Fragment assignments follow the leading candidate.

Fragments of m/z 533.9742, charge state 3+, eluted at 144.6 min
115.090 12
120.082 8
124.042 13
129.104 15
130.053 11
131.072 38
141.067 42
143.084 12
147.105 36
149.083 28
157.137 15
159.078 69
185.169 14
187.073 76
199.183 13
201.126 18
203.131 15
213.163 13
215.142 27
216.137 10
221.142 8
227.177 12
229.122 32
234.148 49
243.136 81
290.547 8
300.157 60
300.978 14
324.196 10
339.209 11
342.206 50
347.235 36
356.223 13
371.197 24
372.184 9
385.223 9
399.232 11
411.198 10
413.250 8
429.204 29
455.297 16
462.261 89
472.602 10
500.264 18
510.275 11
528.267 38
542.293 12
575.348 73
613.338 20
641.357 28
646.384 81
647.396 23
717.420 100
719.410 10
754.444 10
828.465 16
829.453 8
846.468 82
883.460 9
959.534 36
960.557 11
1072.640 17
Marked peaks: y2 +SK 234.15; y3 +L 347.24; y4 +D 462.26; y5 +I 575.35; y6 +A 646.38; y7 +A 717.42; y8 +E 846.47; y9 +L 959.53; y10 +L 1072.64; b2 +GE 187.07; b3 +L 300.16; b4 +E 429.20; b5 +V 528.27; b6 +L 641.36; b7 +L 754.44; y1-H2O 129.10; y2-H2O 216.14; y8-H2O 828.47; y8-NH3 829.45; b4-H2O 411.20; a2 159.08; int(AA-CO) 115.09; int(AA) 143.08; int(VL-CO) 185.17; int(LL-CO) 199.18; int(LS) 201.13; int(VL) 213.16; int(EL-CO) 215.14; int(LL) 227.18; int(EV) 229.12; int(EL) 243.14; int(LEV-H2O) 324.20; int(LEV) 342.21; int(LLE) 356.22; int(AAID) 371.20; int(ELE) 372.18
Interpretation: GELEVLLEAAIDLSK
Confidence in the match: secure
Chemical formula: C71H122N16O25; Calculated monoisotopic mass: 1598.8767 Da; Explained intensity: 75%; Bond coverage: 12 of 14; Protein's organism: Homo sapiens; Precursor neutral mass: 1598.901 Da

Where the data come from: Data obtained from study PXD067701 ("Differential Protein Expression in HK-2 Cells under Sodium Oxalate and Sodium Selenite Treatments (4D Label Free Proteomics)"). Derived from Homo sapiens. Proteins were proteolysed with trypsin. Measured on Q Exactive (HCD).